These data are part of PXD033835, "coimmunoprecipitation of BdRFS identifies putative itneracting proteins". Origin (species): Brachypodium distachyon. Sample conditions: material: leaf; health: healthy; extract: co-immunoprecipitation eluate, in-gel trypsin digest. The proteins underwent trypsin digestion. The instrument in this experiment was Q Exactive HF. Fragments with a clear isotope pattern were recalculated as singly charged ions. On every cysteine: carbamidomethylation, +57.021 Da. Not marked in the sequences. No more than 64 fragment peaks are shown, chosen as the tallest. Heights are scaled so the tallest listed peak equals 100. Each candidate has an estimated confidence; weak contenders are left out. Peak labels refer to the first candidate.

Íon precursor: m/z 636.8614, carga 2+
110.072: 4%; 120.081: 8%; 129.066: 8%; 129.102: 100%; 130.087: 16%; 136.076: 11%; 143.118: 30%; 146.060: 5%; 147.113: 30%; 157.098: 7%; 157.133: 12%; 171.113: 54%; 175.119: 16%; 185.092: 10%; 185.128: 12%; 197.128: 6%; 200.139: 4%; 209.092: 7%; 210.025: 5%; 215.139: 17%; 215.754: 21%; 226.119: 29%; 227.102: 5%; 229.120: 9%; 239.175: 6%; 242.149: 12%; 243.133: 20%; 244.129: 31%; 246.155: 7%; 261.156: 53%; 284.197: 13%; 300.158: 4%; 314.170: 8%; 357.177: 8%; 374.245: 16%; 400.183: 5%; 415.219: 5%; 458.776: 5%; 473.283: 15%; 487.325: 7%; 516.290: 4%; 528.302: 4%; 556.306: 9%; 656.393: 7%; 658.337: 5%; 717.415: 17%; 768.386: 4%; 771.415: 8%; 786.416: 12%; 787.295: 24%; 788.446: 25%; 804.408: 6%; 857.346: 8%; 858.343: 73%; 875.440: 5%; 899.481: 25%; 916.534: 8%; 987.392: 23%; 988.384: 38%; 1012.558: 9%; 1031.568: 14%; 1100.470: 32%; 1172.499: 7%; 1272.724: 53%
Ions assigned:
- y1+ +K, 147.11
- y2+ +N, 261.16
- y3+ +L, 374.25
- y4+ +I, 487.33
- y6+ +TE, 717.42
- y7+ +A, 788.45
- y8+ +K, 916.53
- y8++, 458.78
- y9+ +D, 1031.57
- y9++, 516.29
- b2+ +GA, 129.07
- b3+ +L, 242.15
- b4+ +D, 357.18
- b6+ +KA, 556.31
- b9+ +TEI, 899.48
- b10+ +L, 1012.56
- y1-H2O+, 129.10
- y1-NH3+, 130.09
- y2-NH3+, 244.13
- y7-NH3+, 771.42
- b8-H2O+, 768.39
- int. ATEI, 415.22
Candidates:
* GALDKATEILNK, 0.99
Modified residues: none; Chemical formula: C55H97N15O19; Precursor mass error: -0.2 ppm; Share of listed intensity explained: 39%; Bond coverage: 9 of 11; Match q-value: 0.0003; Protein's organism: Brachypodium distachyon; Neutral mass: 1271.708 Da